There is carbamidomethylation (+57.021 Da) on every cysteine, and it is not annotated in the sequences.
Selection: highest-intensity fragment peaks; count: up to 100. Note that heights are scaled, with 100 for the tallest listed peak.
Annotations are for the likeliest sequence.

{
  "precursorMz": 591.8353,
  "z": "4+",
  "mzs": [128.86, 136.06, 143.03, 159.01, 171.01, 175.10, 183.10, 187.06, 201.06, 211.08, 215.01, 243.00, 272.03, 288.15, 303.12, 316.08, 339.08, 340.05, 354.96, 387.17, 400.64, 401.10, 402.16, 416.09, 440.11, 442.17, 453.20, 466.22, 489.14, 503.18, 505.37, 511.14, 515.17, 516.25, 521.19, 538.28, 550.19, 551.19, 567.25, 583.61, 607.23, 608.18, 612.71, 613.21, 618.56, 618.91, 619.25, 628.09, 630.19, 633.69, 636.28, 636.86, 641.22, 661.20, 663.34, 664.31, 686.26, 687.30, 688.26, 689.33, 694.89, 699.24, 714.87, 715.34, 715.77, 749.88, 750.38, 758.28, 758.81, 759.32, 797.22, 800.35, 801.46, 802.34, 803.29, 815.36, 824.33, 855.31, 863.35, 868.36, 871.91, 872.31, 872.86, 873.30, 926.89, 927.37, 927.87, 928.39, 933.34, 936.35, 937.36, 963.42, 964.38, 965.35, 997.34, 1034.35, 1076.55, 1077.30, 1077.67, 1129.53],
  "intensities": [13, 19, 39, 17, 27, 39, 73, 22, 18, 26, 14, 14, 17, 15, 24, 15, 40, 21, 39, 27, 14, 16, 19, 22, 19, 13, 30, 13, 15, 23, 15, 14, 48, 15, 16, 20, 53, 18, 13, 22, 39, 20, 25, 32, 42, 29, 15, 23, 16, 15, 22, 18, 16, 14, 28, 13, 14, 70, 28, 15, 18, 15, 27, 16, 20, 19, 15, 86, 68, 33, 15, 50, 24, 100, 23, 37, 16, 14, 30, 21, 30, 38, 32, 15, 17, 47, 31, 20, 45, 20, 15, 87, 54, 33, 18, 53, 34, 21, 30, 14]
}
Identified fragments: 175.10 y1 +R, 288.15 y2 +I, 387.17 y3 +V, 550.19 y4 +Y, 663.34 y5 +L, 800.35 y6 +H, 963.42 y7 +Y, 1076.55 y8 +I, 607.23 y9^2 +H, 686.26 y11^2 +TG, 714.87 y12^2 +G, 758.28 y13^2 +S, 815.36 y14^2 +L, 872.31 y15^2 +N, 171.01 b2 +GI, 143.03 a2, 466.22 a5, 136.06 immonium Y, 551.19 y4+i, 664.31 y5+i, 801.46 y6+i, 964.38 y7+i
Candidate: GIIPIQNLSGTGHIYHLYVIR [99%]
Formula: C110H174N30O28
Theoretical neutral mass: 2363.3114 Da
Mass error: +0.3 ppm
Bond coverage: 15 of 20
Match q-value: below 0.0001
Source protein: DegT/DnrJ/EryC1/StrS aminotransferase (Tery_2694, Q111E1)
Residues: 273-293
Species: Trichodesmium erythraeum
Measured neutral mass: 2363.312 Da
Residues the ladder does not order: G1-I2, I3-Q6, T11-G12

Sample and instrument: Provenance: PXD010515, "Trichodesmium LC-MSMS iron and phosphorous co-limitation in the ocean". The sample was taken from Trichodesmium erythraeum IMS101. Recorded for this sample: strain: IMS101. The peptides come from proteins digested with trypsin. The spectra were recorded on Orbitrap Fusion. Expect fragment mass errors of up to 0.5 m/z.